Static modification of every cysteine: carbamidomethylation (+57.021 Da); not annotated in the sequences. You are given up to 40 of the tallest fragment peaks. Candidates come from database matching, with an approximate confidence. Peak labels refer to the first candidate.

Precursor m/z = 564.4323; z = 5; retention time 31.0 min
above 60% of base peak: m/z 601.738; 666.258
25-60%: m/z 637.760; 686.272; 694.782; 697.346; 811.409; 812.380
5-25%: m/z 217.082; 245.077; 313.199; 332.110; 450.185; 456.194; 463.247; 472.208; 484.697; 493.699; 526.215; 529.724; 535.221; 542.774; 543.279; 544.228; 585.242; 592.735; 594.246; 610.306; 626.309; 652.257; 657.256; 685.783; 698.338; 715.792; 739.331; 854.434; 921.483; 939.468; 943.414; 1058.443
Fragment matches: y3 +CRK at 463.247 | y4 +Y at 626.309 | y5 +A at 697.346 | y6 +D at 812.380 | y7 +M at 943.414 | y7^2+ at 472.208 | y8 +D at 1058.443 | y8^2+ at 529.724 | y9^2+ +E at 594.246 | y10^2+ +S at 637.760 | y11^2+ +N at 694.782 | b3 +VGR at 313.199 | b6 +HCE at 739.331 | b7^2+ +C at 450.185 | b8^2+ +S at 493.699 | b9^2+ +T at 544.228 | b10^2+ +D at 601.738 | b11^2+ +E at 666.258 | b12^2+ +V at 715.792 | y9-H2O^2+ at 585.242 | y11-H2O^2+ at 685.783 | y11-NH3^2+ at 686.272 | b8-H2O^2+ at 484.697 | b9-H2O^2+ at 535.221 | b10-H2O^2+ at 592.735 | b11-H2O^2+ at 657.256 | internal TD at 217.082 | internal DE at 245.077 | internal SED at 332.110
First choice: VGRHCECSTDEVNSEDMDAYCRK, probability 0.99
PTMs: only the fixed ones
Backbone bonds with an ion: 16 of 22
Source protein: Integrin beta-1 (ITGB1, P05556)
Protein positions: 496-518
Neutral mass: 2817.125 Da

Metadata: Origin (species): Homo sapiens. Conditions of this sample: strain: U2OS; treatment: untreated; time: 0 h; extract: His10-SUMO-2 conjugate purification (denaturing). Digestion: trypsin. Fragmentation by HCD.